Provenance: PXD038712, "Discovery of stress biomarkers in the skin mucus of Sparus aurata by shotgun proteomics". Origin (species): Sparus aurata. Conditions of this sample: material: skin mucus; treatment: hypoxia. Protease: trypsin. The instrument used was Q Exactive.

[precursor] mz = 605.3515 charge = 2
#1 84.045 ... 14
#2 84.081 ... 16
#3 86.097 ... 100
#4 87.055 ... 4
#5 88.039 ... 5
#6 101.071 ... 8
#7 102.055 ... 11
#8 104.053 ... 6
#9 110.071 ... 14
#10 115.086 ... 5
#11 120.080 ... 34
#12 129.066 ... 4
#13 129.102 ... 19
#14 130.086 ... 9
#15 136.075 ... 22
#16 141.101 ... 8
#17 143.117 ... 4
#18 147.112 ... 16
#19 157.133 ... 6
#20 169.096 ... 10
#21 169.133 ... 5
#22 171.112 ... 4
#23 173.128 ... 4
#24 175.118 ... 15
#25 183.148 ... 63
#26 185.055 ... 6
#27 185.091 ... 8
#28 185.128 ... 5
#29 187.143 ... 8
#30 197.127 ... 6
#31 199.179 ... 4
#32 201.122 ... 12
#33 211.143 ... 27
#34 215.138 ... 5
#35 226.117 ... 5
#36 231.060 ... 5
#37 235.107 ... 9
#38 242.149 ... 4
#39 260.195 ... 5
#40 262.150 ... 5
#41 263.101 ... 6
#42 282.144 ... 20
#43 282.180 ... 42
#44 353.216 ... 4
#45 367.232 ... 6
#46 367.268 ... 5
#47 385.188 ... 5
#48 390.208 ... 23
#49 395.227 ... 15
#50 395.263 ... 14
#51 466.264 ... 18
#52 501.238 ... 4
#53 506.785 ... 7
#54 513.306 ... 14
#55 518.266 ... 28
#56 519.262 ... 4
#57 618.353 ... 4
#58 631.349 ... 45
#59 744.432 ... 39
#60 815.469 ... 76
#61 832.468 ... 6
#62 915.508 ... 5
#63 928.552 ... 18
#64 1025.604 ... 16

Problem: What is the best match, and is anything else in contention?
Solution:
  [Acetyl]-AAPIALIQGASR, 99%

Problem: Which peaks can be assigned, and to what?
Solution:
y1 175.118
y2 262.150
y4 390.208
y5 518.266
y6 631.349
y7 744.432
y8 815.469
y9 928.552
y10 1025.604
y10²⁺ 513.306
b2 185.091
b3 282.144
b4 395.227
b5 466.264
y5-NH3 501.238
a4 367.232
internal GA 129.066
internal AP-CO 141.101
internal IA-CO 157.133
internal AP 169.096
internal PI-CO 183.148
internal IA 185.128
internal PI 211.143
internal IQ 242.149
internal API 282.180
internal APIA 353.216
internal PIAL 395.263
Q-NH3 immonium 84.045
L/I immonium 86.097
Q immonium 101.071